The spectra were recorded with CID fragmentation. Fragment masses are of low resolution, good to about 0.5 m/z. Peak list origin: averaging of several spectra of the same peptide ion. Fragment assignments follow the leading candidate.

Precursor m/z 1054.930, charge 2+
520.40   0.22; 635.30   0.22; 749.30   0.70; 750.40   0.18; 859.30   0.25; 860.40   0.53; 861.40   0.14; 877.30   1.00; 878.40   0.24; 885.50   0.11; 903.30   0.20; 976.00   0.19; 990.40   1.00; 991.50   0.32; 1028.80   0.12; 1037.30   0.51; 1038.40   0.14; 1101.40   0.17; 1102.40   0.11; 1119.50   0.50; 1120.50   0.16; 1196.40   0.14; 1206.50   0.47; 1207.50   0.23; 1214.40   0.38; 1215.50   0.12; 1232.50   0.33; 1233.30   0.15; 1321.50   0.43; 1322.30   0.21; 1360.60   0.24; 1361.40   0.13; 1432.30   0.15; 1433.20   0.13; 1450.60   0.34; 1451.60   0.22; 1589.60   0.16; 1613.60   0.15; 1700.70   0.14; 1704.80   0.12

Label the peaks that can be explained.
y4	520.40
y5	635.30
y6	749.30
y6 13C	750.40
y7-18	859.30
y7	877.30
y7 13C	878.40
y15-18^2 or b8-18	885.50
b8	903.30
y16^2	976.00
b9 or y8	990.40
b10-18	1101.40
b10-18 13C	1102.40
y9	1119.50
y9 13C	1120.50
y10	1206.50
y10 13C	1207.50
b11-18	1214.40
b11-18 13C	1215.50
b11	1232.50
b11 13C	1233.30
y11	1321.50
y11 13C	1322.30
b12	1360.60
b12 13C	1361.40
y12	1450.60
y12 13C	1451.60
b14	1589.60
y13	1613.60
y14	1700.70
b15	1704.80

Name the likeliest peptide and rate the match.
{"ASYSSYEDSEIQNDDETR": 0.99}

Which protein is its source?
Tyrosine-protein phosphatase CDC14 homolog (clp1, Q9P7H1), residues 432 to 449.

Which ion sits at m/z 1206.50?
What appears at m/z 1206.50 is y10, namely the last 10 residues (SEIQNDDETR), charge 1+.

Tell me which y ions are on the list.
y4, y5, y6, y7, y9, y10, y11, y12, y13, y14 and y16.

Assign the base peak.
m/z 877.30 = y7; the last 7 residues (QNDDETR), charge 1+.